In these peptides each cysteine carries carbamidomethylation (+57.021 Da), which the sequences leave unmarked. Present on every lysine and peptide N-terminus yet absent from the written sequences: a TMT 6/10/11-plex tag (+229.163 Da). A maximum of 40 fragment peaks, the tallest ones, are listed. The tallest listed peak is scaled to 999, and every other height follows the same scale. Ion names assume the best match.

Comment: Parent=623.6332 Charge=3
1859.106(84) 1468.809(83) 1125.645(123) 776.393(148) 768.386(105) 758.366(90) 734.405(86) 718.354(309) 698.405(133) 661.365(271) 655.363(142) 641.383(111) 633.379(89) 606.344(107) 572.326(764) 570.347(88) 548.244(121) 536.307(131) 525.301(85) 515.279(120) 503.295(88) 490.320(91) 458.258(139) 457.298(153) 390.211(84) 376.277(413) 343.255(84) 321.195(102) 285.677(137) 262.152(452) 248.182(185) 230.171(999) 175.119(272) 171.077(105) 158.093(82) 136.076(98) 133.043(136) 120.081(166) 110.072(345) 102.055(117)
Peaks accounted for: 230.171 intact tag | 572.326 b3 | 262.152 y2 | 175.119 y1 | 661.365 y6 | 457.298 b2 | 776.393 y7 | 655.363 b4-CH4SO | 503.295 y4 | 390.211 y3 | 343.255 b1 | 158.093 y1-NH3
Rank 1: LNDM(ox)ASTDDGTLQSR (firm)
Mods: oxidation on M4 | Monoisotopic mass: 1867.8785 Da | Explained intensity: 48% | Cleavages seen: 9 of 14 | From protein: Ran-binding protein 3 (RANBP3, Q9H6Z4) | Taxon: Homo sapiens | Precursor neutral mass: 1867.878 Da | Order taken from the database: M4-D8, G10-T11

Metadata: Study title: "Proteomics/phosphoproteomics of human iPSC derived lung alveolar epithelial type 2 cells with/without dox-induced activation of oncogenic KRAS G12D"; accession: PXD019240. The origin of the sample is Homo sapiens. Conditions of this sample: strain: iPSC line with NKX2-1 GFP and SFTPC tdTomato reporters; material: iPSC-derived alveolar epithelial type 2 cells; genotype: doxycycline-inducible KRAS G12D in AAVS1; extract: whole proteome; tmt mix: doxycycline vs vehicle. Cleaved with trypsin. The instrument in this experiment was Q Exactive HF-X. Fragment m/z values are singly charged equivalents where a charge could be assigned, and as recorded otherwise.